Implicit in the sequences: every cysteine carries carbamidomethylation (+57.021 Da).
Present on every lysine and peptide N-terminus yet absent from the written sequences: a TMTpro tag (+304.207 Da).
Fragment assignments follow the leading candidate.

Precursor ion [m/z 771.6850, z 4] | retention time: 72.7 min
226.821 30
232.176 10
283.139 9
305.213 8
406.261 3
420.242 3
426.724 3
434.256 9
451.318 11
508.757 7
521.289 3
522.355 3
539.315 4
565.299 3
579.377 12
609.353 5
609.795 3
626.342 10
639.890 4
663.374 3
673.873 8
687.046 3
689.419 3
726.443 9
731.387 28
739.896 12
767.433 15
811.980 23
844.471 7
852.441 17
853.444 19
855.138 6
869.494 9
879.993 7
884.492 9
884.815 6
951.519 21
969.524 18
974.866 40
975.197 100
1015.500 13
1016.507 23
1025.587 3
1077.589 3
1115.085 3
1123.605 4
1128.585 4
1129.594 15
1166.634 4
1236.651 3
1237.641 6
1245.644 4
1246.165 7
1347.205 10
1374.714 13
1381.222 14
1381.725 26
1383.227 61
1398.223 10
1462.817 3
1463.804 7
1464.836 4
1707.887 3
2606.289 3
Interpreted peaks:
305.213: intact tag
406.261: a1
434.256: b1
451.318: y1
521.289: b2
522.355: y2
579.377: y3
609.353: b5²⁺
663.374: y10²⁺
673.873: b6²⁺
687.046: b13³⁺
726.443: y4
731.387: b7²⁺
767.433: prec-NH3⁴⁺
811.980: y13²⁺
844.471: b9²⁺
869.494: y14²⁺
879.993: b10²⁺
1025.587: y7
Interpretation: ESYTKEDLLASGRGELFGAK - 0.99
Modified residues: only the fixed ones
Formula: C119[13C]21H226N28[15N]6O42
Bonds covered: 12 of 19
Residues the ladder does not order: Y3-K5, S11-R13, G14-L16

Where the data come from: Digestion: trypsin. The experiment used Orbitrap Fusion Lumos as its mass spectrometer.